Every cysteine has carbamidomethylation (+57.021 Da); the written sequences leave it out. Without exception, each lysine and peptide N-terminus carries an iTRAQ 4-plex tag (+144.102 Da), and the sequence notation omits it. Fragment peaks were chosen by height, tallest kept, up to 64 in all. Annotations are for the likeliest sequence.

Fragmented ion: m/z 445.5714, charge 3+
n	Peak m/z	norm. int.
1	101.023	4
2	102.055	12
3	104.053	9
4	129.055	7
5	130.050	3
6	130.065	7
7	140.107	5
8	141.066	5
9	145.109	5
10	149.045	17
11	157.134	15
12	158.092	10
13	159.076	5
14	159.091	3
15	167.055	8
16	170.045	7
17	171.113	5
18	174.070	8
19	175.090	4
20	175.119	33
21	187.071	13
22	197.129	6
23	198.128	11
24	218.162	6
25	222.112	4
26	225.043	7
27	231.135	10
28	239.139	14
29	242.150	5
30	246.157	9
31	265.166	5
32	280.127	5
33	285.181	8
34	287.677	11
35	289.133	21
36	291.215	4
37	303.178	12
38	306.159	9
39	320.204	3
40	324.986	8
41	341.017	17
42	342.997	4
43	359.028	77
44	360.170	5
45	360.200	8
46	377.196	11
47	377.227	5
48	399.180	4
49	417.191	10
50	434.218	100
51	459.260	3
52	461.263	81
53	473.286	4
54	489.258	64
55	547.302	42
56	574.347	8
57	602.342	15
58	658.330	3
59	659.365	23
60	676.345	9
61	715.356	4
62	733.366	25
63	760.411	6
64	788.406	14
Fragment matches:
175.119,y1+ +R
306.159,y2+ +M
377.196,y3+ +A
434.218,y4+ +G
547.302,y5+ +L
676.345,y6+ +E
733.366,y7+ +G
246.157,b1+ +T
303.178,b2+ +G
489.258,b3+ +W
602.342,b4+ +I
659.365,b5+ +G
788.406,b6+ +E
158.092,y1-NH3+
289.133,y2-NH3+
360.170,y3-NH3+
417.191,y4-NH3+
658.330,y6-H2O+
715.356,y7-H2O+
218.162,a1+
461.263,a3+
574.347,a4+
760.411,a6+
159.076,GE-CO internal
171.113,IG internal
187.071,GE internal
242.150,LGA internal
102.055,E immonium
104.053,M immonium
159.091,W immonium
145.109,cleaved tag
Sequences that fit:
- TGWIGELGAMR	secure
PTMs: only the fixed ones | Elemental formula: C56[13C]3H95N16[15N]O16S | Monoisotopic mass: 1333.6934 Da | Intensity explained: 65% | Backbone bonds with an ion: 10 of 10 | Organism: Mus musculus | Order not fixed by the main ion series: none

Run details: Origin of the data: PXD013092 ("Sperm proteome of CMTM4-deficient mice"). The sample is from Mus musculus. Conditions of this sample: material: sperm; itraq mix: Cmtm4 knockout and wild type. The proteins were cleaved with trypsin. Acquired on Q Exactive.